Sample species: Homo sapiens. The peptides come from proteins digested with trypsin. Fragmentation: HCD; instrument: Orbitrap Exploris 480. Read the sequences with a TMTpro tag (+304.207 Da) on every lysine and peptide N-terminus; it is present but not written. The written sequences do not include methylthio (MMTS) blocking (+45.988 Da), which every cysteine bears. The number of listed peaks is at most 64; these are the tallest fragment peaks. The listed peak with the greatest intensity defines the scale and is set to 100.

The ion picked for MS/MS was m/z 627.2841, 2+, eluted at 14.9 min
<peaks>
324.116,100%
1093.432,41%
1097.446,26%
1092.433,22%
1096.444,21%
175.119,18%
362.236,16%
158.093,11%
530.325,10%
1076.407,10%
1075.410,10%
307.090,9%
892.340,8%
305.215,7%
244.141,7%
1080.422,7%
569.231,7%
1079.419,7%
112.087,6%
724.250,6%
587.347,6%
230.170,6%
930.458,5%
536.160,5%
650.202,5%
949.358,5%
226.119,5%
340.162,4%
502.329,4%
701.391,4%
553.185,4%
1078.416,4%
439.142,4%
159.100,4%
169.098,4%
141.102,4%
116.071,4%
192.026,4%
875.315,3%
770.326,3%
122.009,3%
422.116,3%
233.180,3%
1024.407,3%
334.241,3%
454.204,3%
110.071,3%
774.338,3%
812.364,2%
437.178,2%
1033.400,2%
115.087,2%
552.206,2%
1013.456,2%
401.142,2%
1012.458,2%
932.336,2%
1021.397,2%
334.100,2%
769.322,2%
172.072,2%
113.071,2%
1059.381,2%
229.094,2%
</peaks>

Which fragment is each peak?
y1 175.119; y2 324.116; y3 439.142; y4 553.185; y6 724.250; y8 892.340; b1 362.236; b3 530.325; b4 587.347; b5 701.391; b7 930.458; y1-NH3 158.093; y2-NH3 307.090; y3-NH3 422.116; y4-NH3 536.160; y5-NH3 650.202; y8-NH3 875.315; a1 334.241; a3 502.329; internal PA-CO 141.102; internal PA 169.098; internal GN 172.072; internal PAG 226.119; internal NN 229.094; internal PAGN 340.162; internal GNND 401.142; internal PAGNN 454.204; internal PAGNND 569.231; Imm-R-NH3 112.087; cleaved tag 305.215

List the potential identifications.
1) GPAGNNDCR (0.99)